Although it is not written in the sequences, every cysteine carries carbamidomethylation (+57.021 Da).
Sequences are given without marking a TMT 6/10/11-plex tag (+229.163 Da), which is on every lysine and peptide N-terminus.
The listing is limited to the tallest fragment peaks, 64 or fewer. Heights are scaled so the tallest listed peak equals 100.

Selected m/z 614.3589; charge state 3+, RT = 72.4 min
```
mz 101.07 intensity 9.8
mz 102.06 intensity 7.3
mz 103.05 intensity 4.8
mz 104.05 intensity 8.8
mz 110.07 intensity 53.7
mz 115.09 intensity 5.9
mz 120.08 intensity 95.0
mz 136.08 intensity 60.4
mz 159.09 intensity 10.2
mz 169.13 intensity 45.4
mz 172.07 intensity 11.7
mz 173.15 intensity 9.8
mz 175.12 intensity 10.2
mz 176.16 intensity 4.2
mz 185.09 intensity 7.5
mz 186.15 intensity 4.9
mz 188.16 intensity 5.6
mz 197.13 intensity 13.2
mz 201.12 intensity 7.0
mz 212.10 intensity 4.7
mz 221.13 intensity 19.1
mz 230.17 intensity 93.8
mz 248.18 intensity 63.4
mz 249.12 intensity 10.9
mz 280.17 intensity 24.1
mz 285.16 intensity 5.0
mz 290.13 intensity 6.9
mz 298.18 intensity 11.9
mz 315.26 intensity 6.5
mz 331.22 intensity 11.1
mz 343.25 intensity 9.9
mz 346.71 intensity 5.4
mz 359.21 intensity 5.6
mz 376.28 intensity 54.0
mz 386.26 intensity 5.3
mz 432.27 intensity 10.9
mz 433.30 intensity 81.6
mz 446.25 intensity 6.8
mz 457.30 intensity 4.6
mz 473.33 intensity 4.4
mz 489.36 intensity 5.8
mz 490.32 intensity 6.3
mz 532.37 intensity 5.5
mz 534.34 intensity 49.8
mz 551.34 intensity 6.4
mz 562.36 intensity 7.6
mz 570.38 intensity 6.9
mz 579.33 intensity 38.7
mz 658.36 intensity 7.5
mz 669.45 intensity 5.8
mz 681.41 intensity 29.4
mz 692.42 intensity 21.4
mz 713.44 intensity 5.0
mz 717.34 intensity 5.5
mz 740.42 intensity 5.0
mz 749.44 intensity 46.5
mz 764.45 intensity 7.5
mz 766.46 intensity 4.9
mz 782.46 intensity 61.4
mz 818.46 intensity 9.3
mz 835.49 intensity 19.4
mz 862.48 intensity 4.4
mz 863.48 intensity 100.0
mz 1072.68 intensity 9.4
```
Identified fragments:
376.28 → y1 +K
433.30 → y2 +G
534.34 → y3 +T
681.41 → y4 +F
782.46 → y5 +T
331.22 → b1 +T
432.27 → b2 +T
579.33 → b3 +F
692.42 → b4 +L
749.44 → b5 +G
863.48 → b6 +N
764.45 → y5-H2O
551.34 → a3
835.49 → a6
169.13 → int PV-CO
172.07 → int GN
197.13 → int PV
201.12 → int VT
212.10 → int NP
221.13 → int TF-CO
249.12 → int TF
280.17 → int PVT-H2O
285.16 → int LGN
298.18 → int PVT
120.08 → F immonium
230.17 → tag ion
Proposed sequence: TTFLGNPVTFTGK
How sure: 0.99
Modifications: only the fixed ones | Chemical formula: C80[13C]8H139N17[15N]2O23 | Monoisotopic mass: 1840.0500 Da | Mass error: +2.6 ppm | Share of listed intensity explained: 68% | Bonds covered: 11 of 12 | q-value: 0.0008 | Measured neutral mass: 1840.055 Da | Order not fixed by the main ion series: P7-V8

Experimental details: The digest was prepared with trypsin. Fragmentation: HCD; instrument: Q Exactive.